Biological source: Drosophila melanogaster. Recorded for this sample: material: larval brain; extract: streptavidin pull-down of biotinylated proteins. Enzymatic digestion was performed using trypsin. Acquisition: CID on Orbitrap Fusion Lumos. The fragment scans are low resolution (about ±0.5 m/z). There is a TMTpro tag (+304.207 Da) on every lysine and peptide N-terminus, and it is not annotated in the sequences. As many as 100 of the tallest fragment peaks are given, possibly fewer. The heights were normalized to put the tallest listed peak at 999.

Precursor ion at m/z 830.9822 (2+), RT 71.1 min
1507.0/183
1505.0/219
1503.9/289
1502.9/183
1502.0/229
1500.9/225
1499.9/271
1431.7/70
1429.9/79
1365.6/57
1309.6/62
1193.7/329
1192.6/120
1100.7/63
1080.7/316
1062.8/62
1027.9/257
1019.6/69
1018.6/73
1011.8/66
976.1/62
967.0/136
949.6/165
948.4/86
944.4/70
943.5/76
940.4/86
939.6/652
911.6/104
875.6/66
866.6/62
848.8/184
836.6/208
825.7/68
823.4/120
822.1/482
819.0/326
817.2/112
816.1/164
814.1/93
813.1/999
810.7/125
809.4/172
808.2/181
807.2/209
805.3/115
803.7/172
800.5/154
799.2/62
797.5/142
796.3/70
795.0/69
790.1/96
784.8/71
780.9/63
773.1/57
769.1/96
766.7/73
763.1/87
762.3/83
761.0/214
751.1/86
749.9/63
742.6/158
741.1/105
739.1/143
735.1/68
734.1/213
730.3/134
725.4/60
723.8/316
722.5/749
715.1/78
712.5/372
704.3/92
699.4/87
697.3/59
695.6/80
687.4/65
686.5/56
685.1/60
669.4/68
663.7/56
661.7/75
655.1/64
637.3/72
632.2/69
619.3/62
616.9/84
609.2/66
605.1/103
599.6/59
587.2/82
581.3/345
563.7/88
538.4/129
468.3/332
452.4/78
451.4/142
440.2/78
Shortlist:
1. YIMLNPSSK (99%)
Mods: only the fixed ones
Elemental formula: C63[13C]14H127N13[15N]4O20S
Monoisotopic mass: 1659.9515 Da
Precursor mass error: -1.0 ppm
Share of listed intensity explained: 33%
Backbone bonds with an ion: 7 of 8
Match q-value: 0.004
Residues whose order the peaks leave open: P6-S7
Marked peaks: 451.4: y1+; 538.4: y2+; 722.5: y4+; 836.6: y5+; 949.6: y6+; 1080.7: y7+; 1193.7: y8+; 468.3: b1+; 581.3: b2+; 712.5: b3+; 825.7: b4+; 939.6: b5+; 1018.6: b6-H2O+; 1192.6: b8-H2O+; 440.2: a1+; 797.5: a4+; 911.6: a5+; 822.1: prec-H2O++; 940.4: b5+ iso1